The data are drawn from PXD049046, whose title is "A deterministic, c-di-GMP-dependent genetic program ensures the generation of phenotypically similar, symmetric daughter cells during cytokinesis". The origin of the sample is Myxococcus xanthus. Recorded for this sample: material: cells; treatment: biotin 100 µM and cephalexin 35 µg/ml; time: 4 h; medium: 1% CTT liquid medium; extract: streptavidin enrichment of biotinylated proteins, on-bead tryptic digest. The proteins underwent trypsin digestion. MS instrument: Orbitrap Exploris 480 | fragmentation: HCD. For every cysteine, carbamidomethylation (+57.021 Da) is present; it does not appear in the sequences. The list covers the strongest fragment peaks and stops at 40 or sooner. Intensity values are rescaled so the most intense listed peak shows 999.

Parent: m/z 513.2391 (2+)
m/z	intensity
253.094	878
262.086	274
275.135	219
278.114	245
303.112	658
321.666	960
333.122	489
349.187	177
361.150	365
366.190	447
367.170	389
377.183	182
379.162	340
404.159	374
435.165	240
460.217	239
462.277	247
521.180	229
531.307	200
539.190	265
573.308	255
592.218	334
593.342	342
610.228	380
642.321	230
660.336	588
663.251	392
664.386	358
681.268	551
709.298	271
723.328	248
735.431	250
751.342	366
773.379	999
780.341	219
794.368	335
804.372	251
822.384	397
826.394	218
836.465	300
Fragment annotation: [(253.094, "b2"), (773.379, "y6")]
Putative IDs: {"HDPCIMPR": 0.60}